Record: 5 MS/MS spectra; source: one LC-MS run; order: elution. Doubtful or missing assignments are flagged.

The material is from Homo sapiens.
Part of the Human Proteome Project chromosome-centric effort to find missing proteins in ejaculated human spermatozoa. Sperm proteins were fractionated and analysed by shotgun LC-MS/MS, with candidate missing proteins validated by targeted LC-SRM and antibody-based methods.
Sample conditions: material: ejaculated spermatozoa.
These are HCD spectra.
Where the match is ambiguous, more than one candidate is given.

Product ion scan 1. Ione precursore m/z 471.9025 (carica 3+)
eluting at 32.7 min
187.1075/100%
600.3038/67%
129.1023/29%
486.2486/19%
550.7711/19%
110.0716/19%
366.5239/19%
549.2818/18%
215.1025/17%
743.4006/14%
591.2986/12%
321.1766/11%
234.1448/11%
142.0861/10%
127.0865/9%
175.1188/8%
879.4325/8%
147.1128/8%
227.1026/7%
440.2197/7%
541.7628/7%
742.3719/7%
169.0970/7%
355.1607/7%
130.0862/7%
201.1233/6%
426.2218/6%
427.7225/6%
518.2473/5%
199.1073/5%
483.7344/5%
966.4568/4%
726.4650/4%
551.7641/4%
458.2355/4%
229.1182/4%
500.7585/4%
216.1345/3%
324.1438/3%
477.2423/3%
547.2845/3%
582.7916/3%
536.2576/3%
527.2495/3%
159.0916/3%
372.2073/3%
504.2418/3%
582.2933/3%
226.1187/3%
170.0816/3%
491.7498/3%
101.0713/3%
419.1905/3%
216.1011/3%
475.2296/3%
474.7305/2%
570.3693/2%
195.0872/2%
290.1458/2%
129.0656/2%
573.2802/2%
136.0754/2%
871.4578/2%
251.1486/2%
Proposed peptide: N[+0.9840]VVEVREEHSSK - 0.99
Theoretical neutral mass: 1412.6896 Da
Protein: Semenogelin-1 (SEMG1, P04279)
Observed mass: 1412.686 Da
Fragment ions:
187.1075/100% a2
600.3038/67% y10^2
129.1023/29% y1-H2O
486.2486/19% y8^2
550.7711/19% y9^2
110.0716/19% imm H
366.5239/19% ?
549.2818/18% ?
215.1025/17% b2
743.4006/14% ?
591.2986/12% y10-H2O^2
321.1766/11% y3
234.1448/11% y2
142.0861/10% ?
127.0865/9% ?
175.1188/8% ?
879.4325/8% ?
147.1128/8% y1
227.1026/7% ?
440.2197/7% ?
541.7628/7% y9-H2O^2
742.3719/7% ?
169.0970/7% ?
355.1607/7% ?
130.0862/7% y1-NH3
201.1233/6% int VE-CO
426.2218/6% ?
427.7225/6% ?
518.2473/5% ?
199.1073/5% ?
483.7344/5% ?
966.4568/4% ?
726.4650/4% ?
551.7641/4% ?
458.2355/4% y4
229.1182/4% int VE
500.7585/4% ?
216.1345/3% y2-H2O
324.1438/3% ?
477.2423/3% y8-H2O^2
547.2845/3% ?
582.7916/3% ?
536.2576/3% ?
527.2495/3% ?
159.0916/3% ?
372.2073/3% ?
504.2418/3% ?
582.2933/3% ?
226.1187/3% ?
170.0816/3% ?
491.7498/3% ?
101.0713/3% ?
419.1905/3% ?
216.1011/3% ?
475.2296/3% ?
474.7305/2% ?
570.3693/2% ?
195.0872/2% ?
290.1458/2% ?
129.0656/2% ?
573.2802/2% ?
136.0754/2% ?
871.4578/2% ?
251.1486/2% ?

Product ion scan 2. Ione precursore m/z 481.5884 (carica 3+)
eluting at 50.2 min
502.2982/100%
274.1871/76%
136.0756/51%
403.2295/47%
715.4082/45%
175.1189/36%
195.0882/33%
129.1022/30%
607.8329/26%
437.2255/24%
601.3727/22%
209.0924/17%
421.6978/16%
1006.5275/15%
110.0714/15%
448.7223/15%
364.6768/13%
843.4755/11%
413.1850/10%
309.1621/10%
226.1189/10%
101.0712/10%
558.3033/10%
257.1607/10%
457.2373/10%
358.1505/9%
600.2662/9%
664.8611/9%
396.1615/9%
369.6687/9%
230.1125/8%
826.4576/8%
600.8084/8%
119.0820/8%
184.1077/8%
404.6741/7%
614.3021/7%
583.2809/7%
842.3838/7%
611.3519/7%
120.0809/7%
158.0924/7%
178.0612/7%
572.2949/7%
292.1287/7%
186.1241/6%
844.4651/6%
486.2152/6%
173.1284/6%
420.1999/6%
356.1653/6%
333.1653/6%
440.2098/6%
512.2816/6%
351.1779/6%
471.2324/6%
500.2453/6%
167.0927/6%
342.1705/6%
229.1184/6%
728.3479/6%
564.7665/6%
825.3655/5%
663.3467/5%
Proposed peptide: NKGHYQNVVEVR - 0.99
Theoretical neutral mass: 1441.7426 Da
Protein: Semenogelin-1 (SEMG1, P04279)
Observed mass: 1441.743 Da
Fragment ions:
502.2982/100% y4
274.1871/76% y2
136.0756/51% imm Y
403.2295/47% y3
715.4082/45% y6
175.1189/36% y1
195.0882/33% int GH
129.1022/30% ?
607.8329/26% ?
437.2255/24% b4
601.3727/22% ?
209.0924/17% ?
421.6978/16% b7^2
1006.5275/15% y8
110.0714/15% imm H
448.7223/15% ?
364.6768/13% b6^2
843.4755/11% y7
413.1850/10% b7-NH3^2
309.1621/10% ?
226.1189/10% b2-NH3
101.0712/10% imm Q
558.3033/10% ?
257.1607/10% y2-NH3
457.2373/10% ?
358.1505/9% int GHY
600.2662/9% ?
664.8611/9% y11^2
396.1615/9% ?
369.6687/9% ?
230.1125/8% ?
826.4576/8% ?
600.8084/8% y10^2
119.0820/8% ?
184.1077/8% ?
404.6741/7% ?
614.3021/7% ?
583.2809/7% ?
842.3838/7% b7
611.3519/7% ?
120.0809/7% ?
158.0924/7% y1-NH3
178.0612/7% ?
572.2949/7% y9^2
292.1287/7% int YQ
186.1241/6% int KG
844.4651/6% ?
486.2152/6% ?
173.1284/6% ?
420.1999/6% b4-NH3
356.1653/6% b6-NH3^2
333.1653/6% ?
440.2098/6% ?
512.2816/6% ?
351.1779/6% ?
471.2324/6% b8^2
500.2453/6% ?
167.0927/6% int GH-CO
342.1705/6% ?
229.1184/6% int VE
728.3479/6% b6
564.7665/6% ?
825.3655/5% b7-NH3
663.3467/5% ?

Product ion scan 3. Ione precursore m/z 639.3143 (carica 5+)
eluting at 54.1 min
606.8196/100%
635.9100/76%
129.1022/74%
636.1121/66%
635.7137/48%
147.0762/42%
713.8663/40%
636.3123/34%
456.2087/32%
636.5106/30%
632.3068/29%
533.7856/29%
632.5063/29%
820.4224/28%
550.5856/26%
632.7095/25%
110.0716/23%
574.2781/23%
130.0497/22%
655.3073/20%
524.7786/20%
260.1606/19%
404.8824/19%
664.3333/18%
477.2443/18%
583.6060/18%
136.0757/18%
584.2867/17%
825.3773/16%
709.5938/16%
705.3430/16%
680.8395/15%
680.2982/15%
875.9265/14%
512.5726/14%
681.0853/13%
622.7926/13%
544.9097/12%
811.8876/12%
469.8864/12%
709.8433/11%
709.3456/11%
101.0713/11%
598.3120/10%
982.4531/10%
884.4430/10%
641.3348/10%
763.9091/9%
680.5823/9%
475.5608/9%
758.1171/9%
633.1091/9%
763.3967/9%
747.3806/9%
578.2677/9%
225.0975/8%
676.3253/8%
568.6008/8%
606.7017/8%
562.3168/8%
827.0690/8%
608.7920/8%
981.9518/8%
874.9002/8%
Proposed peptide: ETKN[+0.9840]SHQNKGHYQNVVDVREEHSSKLQ - 0.65; else ETKNSHQN[+0.9840]KGHYQNVVDVREEHSSKLQ - 0.15; else something else - 0.20
These differ only in where the modification sits.
Observed mass: 3191.535 Da
Fragment ions, taking the likeliest candidate:
606.8196/100% y10^2
635.9100/76% precursor-NH3^5
129.1022/74% ?
636.1121/66% precursor-NH3^5 13C
635.7137/48% precursor-H2O^5
147.0762/42% y1
713.8663/40% y12^2
636.3123/34% precursor-NH3^5 13C2
456.2087/32% b4-H2O
636.5106/30% precursor-NH3^5 13C3
632.3068/29% ?
533.7856/29% ?
632.5063/29% ?
820.4224/28% y14^2
550.5856/26% ?
632.7095/25% ?
110.0716/23% imm H
574.2781/23% ?
130.0497/22% y1-NH3
655.3073/20% ?
524.7786/20% ?
260.1606/19% y2
404.8824/19% y10^3
664.3333/18% y11^2
477.2443/18% ?
583.6060/18% ?
136.0757/18% imm Y
584.2867/17% ?
825.3773/16% b14-H2O^2
709.5938/16% ?
705.3430/16% ?
680.8395/15% ?
680.2982/15% b6-H2O
875.9265/14% ?
512.5726/14% ?
681.0853/13% ?
622.7926/13% b11-H2O^2
544.9097/12% ?
811.8876/12% ?
469.8864/12% ?
709.8433/11% ?
709.3456/11% ?
101.0713/11% imm Q
598.3120/10% y10-NH3^2
982.4531/10% b17-NH3^2
884.4430/10% ?
641.3348/10% ?
763.9091/9% ?
680.5823/9% ?
475.5608/9% ?
758.1171/9% ?
633.1091/9% ?
763.3967/9% y13^2
747.3806/9% ?
578.2677/9% ?
225.0975/8% int SH
676.3253/8% ?
568.6008/8% ?
606.7017/8% ?
562.3168/8% y5
827.0690/8% ?
608.7920/8% ?
981.9518/8% b17-H2O^2
874.9002/8% b15-H2O^2

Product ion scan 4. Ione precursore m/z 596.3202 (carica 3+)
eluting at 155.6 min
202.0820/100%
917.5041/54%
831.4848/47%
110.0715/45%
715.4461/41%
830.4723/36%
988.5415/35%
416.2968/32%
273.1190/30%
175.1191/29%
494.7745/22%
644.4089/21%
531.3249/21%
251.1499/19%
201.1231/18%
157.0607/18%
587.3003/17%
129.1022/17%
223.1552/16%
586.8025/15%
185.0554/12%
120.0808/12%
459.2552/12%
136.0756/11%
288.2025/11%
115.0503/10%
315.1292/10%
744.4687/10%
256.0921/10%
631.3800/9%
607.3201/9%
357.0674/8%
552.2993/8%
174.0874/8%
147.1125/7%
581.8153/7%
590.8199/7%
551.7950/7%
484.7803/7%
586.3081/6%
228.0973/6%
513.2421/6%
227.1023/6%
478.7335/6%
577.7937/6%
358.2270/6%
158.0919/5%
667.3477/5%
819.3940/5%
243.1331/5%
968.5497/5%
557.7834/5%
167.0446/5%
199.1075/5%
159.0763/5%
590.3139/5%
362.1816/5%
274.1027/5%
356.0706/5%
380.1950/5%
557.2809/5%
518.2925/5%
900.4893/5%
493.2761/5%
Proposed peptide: LQ[+0.9840]ELISNASDALDKIR - 0.90
Theoretical neutral mass: 1785.9472 Da
Observed mass: 1785.939 Da
Fragment ions:
202.0820/100% ?
917.5041/54% y8
831.4848/47% ?
110.0715/45% ?
715.4461/41% y6
830.4723/36% y7
988.5415/35% y9
416.2968/32% y3
273.1190/30% int SNA
175.1191/29% y1
494.7745/22% y9^2
644.4089/21% y5
531.3249/21% y4
251.1499/19% ?
201.1231/18% ?
157.0607/18% ?
587.3003/17% y11-NH3^2 13C
129.1022/17% ?
223.1552/16% ?
586.8025/15% y11-NH3^2
185.0554/12% ?
120.0808/12% ?
459.2552/12% y8^2
136.0756/11% ?
288.2025/11% y2
115.0503/10% ?
315.1292/10% ?
744.4687/10% ?
256.0921/10% int ASD-H2O
631.3800/9% ?
607.3201/9% ?
357.0674/8% ?
552.2993/8% y10^2 13C
174.0874/8% ?
147.1125/7% ?
581.8153/7% ?
590.8199/7% ?
551.7950/7% y10^2
484.7803/7% ?
586.3081/6% y11-H2O^2
228.0973/6% ?
513.2421/6% ?
227.1023/6% ?
478.7335/6% ?
577.7937/6% ?
358.2270/6% y6^2
158.0919/5% y1-NH3
667.3477/5% ?
819.3940/5% ?
243.1331/5% b2
968.5497/5% ?
557.7834/5% ?
167.0446/5% ?
199.1075/5% ?
159.0763/5% ?
590.3139/5% precursor-H2O^3
362.1816/5% ?
274.1027/5% int ASD
356.0706/5% ?
380.1950/5% ?
557.2809/5% ?
518.2925/5% ?
900.4893/5% ?
493.2761/5% ?
Another precursor seems to contribute: HLEINPDHSIIETLR/3 at m/z 596.32, with b2 251.1499, b3 380.1950, b4 493.2761, y4 518.2925, b5 607.3201, y5 631.3800, b7 819.3940, y8 968.5497

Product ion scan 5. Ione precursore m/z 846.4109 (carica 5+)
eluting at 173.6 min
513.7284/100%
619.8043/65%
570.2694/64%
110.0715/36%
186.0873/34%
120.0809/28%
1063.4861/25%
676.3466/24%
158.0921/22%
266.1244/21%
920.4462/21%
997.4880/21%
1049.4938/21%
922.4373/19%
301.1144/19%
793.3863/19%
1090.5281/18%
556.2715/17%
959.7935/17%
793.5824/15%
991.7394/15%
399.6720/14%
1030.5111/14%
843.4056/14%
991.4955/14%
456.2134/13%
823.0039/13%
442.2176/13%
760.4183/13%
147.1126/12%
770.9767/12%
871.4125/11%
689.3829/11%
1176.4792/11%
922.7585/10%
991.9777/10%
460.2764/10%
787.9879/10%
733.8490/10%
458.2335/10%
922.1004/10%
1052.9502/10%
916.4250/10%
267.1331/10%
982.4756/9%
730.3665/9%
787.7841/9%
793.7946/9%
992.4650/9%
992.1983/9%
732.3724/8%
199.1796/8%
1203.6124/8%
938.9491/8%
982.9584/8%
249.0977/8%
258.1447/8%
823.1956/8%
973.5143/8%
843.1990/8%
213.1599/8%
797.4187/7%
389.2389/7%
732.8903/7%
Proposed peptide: HQHGSHGGLDIVIIEQEDDSDRHLAQHLNNDRNPLFT - 0.90
Theoretical neutral mass: 4227.0230 Da
Protein: Semenogelin-1 (SEMG1, P04279)
Observed mass: 4227.018 Da
Fragment ions:
513.7284/100% b10^2
619.8043/65% b12^2
570.2694/64% b11^2
110.0715/36% imm H
186.0873/34% ?
120.0809/28% imm F
1063.4861/25% ?
676.3466/24% b13^2
158.0921/22% ?
266.1244/21% b2
920.4462/21% ?
997.4880/21% y25^3
1049.4938/21% ?
922.4373/19% y23^3 13C
301.1144/19% ?
793.3863/19% y20^3
1090.5281/18% y9
556.2715/17% ?
959.7935/17% y24^3
793.5824/15% ?
991.7394/15% ?
399.6720/14% b8^2
1030.5111/14% y26^3
843.4056/14% ?
991.4955/14% ?
456.2134/13% b9^2
823.0039/13% ?
442.2176/13% ?
760.4183/13% ?
147.1126/12% ?
770.9767/12% ?
871.4125/11% ?
689.3829/11% ?
1176.4792/11% ?
922.7585/10% ?
991.9777/10% ?
460.2764/10% ?
787.9879/10% ?
733.8490/10% ?
458.2335/10% ?
922.1004/10% y23^3
1052.9502/10% ?
916.4250/10% ?
267.1331/10% y2
982.4756/9% ?
730.3665/9% ?
787.7841/9% ?
793.7946/9% ?
992.4650/9% ?
992.1983/9% ?
732.3724/8% ?
199.1796/8% ?
1203.6124/8% y10
938.9491/8% ?
982.9584/8% ?
249.0977/8% b2-NH3
258.1447/8% ?
823.1956/8% ?
973.5143/8% y16^2
843.1990/8% ?
213.1599/8% int IV
797.4187/7% b15^2
389.2389/7% ?
732.8903/7% b14^2